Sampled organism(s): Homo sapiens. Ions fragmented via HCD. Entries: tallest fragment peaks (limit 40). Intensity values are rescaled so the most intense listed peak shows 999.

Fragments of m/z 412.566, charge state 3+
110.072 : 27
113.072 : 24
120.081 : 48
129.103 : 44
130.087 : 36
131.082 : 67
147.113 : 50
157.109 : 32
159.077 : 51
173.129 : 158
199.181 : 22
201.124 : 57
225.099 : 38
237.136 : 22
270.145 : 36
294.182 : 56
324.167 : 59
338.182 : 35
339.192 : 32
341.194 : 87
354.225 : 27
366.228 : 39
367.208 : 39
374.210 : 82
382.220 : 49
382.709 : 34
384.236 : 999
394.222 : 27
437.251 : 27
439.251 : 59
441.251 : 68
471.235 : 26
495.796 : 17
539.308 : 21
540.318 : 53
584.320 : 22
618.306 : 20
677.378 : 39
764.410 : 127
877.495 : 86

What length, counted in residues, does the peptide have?
11 residues long.

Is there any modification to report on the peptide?
No, there is none to report.

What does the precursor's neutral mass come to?
Mass (neutral) 1234.676 Da, computed as (m/z − 1.00728) × 3.

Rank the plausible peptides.
ASSLLSHVFFK
Conf.: almost certain, 99%
Not ruled out: none

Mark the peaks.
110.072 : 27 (imm H)
113.072 : 24 (none)
120.081 : 48 (imm F)
129.103 : 44 (y1-H2O+)
130.087 : 36 (y1-NH3+)
131.082 : 67 (a2+)
147.113 : 50 (y1+)
157.109 : 32 (none)
159.077 : 51 (b2+)
173.129 : 158 (none)
199.181 : 22 (none)
201.124 : 57 (none)
225.099 : 38 (none)
237.136 : 22 (none)
270.145 : 36 (none)
294.182 : 56 (y2+)
324.167 : 59 (SHV internal)
338.182 : 35 (LSH internal)
339.192 : 32 (y5++)
341.194 : 87 (none)
354.225 : 27 (none)
366.228 : 39 (none)
367.208 : 39 (none)
374.210 : 82 (none)
382.220 : 49 (none)
382.709 : 34 (y6++)
384.236 : 999 (none)
394.222 : 27 (none)
437.251 : 27 (LSHV internal)
439.251 : 59 (y7++)
441.251 : 68 (y3+)
471.235 : 26 (SHVF internal)
495.796 : 17 (y8++)
539.308 : 21 (y9++)
540.318 : 53 (y4+)
584.320 : 22 (none)
618.306 : 20 (none)
677.378 : 39 (y5+)
764.410 : 127 (y6+)
877.495 : 86 (y7+)

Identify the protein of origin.
STE20-related kinase adapter protein beta (STRADB, Q9C0K7), residues 360 to 370.